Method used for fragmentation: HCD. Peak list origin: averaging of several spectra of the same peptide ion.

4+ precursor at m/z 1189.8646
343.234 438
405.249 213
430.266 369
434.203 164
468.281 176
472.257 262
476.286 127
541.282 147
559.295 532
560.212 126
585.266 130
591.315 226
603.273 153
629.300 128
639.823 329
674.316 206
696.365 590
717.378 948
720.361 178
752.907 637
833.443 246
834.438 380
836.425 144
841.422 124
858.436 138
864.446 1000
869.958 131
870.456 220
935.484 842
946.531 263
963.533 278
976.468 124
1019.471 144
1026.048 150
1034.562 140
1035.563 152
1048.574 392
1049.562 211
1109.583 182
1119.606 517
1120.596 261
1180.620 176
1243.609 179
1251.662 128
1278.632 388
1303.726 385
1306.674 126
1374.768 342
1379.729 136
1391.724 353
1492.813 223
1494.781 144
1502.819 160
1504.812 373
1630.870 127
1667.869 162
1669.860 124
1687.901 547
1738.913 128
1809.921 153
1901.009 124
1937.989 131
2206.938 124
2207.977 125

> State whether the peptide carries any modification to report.
Yes, it bears carbamidomethylation on C4 and carbamidomethylation on C20.

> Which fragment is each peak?
y8 (864.446), y7 (717.378), y9 (935.484), y18 (1687.901), b5 (559.295), y11 (1119.606), y3 (343.234), y10 (1048.574), b12 (1278.632), y13 (1303.726), b14 (1504.812), y4 (430.266), b13 (1391.724), y14 (1374.768), b9 (963.533), b4 (472.257), y11 M+1 (1120.596), int(PPPIAD) (591.315), int(PPPI) (405.249), y10 M+1 (1049.562), int(YAAQ) (434.203), b15 (1667.869), y15 (1502.819), b10 M+1 (1035.563), b5-H2O (541.282), b10 (1034.562), b18 (1937.989), b16 (1738.913), int(PPPIA) (476.286), y17 (1630.870), y20 (1901.009)

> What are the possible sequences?
1) VVLC(+57.02)SPPPIADEILYAAQLC(+57.02)GVQDVFNVGGAQAIAALAFGTESVPK: 0.98

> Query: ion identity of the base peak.
m/z 864.446 corresponds to y8, i.e. the last 8 residues (FGTESVPK), charge 1+.